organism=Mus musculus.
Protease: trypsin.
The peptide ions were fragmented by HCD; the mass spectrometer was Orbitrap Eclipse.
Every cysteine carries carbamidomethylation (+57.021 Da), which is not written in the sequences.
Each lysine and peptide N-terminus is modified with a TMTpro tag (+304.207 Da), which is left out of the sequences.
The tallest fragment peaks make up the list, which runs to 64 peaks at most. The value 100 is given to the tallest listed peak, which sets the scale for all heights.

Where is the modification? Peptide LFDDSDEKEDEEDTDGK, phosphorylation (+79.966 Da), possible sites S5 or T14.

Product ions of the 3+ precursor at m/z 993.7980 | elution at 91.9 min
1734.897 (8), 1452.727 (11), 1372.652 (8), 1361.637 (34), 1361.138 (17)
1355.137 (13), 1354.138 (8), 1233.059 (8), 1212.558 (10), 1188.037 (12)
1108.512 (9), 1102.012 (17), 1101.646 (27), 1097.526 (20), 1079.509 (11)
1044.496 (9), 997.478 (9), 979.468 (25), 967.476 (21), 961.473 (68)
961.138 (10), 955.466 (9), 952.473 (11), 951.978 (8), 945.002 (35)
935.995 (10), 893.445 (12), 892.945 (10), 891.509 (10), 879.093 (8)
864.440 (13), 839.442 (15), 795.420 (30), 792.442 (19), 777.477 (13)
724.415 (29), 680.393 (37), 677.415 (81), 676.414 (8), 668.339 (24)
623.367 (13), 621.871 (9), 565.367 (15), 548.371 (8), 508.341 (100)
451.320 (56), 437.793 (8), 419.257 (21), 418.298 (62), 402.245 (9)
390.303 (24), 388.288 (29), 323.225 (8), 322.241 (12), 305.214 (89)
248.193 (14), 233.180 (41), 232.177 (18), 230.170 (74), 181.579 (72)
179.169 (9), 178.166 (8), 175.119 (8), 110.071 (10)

Placement on S5 fits y4 at 724.415, y5 at 839.442 and y7 at 1097.526; placement on T14 does not. The modification sits at S5, so the peptide is LFDDS(+79.97)DEKEDEEDTDGK.

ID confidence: 99%
Identified fragments:
  508.34 y2
  305.21 cleaved tag
  418.30 b1
  451.32 y1
  680.39 b3
  795.42 b4
  724.42 y4
  979.47 b6-98
  390.30 a1
  1097.53 y7
  839.44 y5
  565.37 b2
  864.44 b5-98
  623.37 y3
  893.45 b10-98(2+) isotope
  952.47 y11(2+) isotope
  1079.51 y7-18
  1212.56 y8
  961.14 parent-98(3+)
  892.95 b10-98(2+)
  1108.51 b7-98
  951.98 y11(2+)